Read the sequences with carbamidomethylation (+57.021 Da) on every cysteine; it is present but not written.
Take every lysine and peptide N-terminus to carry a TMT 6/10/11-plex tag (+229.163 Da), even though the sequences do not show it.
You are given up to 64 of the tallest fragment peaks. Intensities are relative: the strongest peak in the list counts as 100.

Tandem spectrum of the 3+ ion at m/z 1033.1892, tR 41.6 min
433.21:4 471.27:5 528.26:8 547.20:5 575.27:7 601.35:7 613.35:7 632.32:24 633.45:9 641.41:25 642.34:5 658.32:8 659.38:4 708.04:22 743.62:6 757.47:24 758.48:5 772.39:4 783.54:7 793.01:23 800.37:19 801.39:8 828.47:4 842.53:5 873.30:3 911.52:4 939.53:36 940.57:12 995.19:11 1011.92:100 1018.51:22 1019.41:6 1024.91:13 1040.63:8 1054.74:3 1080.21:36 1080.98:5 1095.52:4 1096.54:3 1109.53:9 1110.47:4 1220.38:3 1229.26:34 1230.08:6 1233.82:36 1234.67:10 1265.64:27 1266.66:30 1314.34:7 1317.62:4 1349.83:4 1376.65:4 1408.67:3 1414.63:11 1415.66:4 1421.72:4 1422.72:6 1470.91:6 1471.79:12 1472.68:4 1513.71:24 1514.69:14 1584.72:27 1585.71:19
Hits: {"GLAGLP[+15.9949]GQP[+15.9949]GPP[+15.9949]GHP[+15.9949]GPP[+15.9949]GEP[+15.9949]GTDGAAGK": "medium"}
Fragment ions: y2 (433.21), y4 (575.27), y5 (632.32), y9 (1018.51), y12 (1317.62), y13 (1414.63), y13 2+ (708.04), y14 (1471.79), y15 (1584.72), y15 2+ (793.01), y19 2+ (995.19), y21 2+ (1080.21), y24 2+ (1229.26), y26 2+ (1314.34), y27 2+ (1349.83), b3 (471.27), b4 (528.26), b5 (641.41), b8 (939.53), b10 (1109.53), b13 (1376.65), b14 (1513.71), b14 2+ (757.47), b16 2+ (842.53), b20 2+ (1040.63), b24 2+ (1233.82), a5 (613.35), a8 (911.52), y5 isotope (633.45), b5 isotope (642.34), b8 isotope (940.57), y9 isotope (1019.41), b10 isotope (1110.47), y13 isotope (1415.66), y14 isotope (1472.68), b14 isotope (1514.69), y15 isotope (1585.71)

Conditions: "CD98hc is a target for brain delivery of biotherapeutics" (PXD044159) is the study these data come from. The analysed material came from Homo sapiens. Digested with trypsin. Acquisition: CID on Orbitrap Fusion. The fragment scans are low resolution (about ±0.5 m/z).